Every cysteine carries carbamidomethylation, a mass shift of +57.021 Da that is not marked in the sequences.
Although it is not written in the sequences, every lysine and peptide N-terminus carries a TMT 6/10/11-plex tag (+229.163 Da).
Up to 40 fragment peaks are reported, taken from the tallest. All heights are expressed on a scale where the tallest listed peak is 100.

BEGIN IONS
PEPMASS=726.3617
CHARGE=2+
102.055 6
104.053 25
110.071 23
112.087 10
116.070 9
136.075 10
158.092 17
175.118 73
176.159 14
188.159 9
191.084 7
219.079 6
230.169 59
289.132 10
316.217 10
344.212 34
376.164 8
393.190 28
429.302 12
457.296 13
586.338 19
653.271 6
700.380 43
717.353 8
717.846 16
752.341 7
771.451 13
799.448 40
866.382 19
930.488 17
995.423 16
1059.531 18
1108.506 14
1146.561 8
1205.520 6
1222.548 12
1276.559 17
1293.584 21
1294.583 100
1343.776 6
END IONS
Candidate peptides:
1) NLENVMESMR | 99%
Chemical formula: C56[13C]4H103N16[15N]O20S2 | Matched intensity: 71% | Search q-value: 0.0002 | Precursor neutral mass: 1450.709 Da
Assignments: y1 (175.118), intact tag (230.169), b4 (700.380), b5 (799.448), b1 (344.212), y3 (393.190), M immonium (104.053), b3 (586.338), y7 (866.382), b7 (1059.531), b6 (930.488), y1-NH3 (158.092), p-NH3²⁺ (717.846), y8 (995.423), y9 (1108.506), b2 (457.296), a5 (771.451), a2 (429.302), y2-NH3 (289.132), a1 (316.217), R-NH3 immonium (112.087), b8 (1146.561), p-H2O²⁺ (717.353), y3-NH3 (376.164), int(SM-CO) (191.084), y6 (752.341), y5 (653.271), int(SM) (219.079), E immonium (102.055)

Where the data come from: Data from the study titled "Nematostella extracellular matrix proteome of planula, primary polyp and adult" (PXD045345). This sample is of Nematostella vectensis origin. Sample conditions: material: decellularized mesoglea (extracellular matrix). Protease used: trypsin. Instrument = Q Exactive.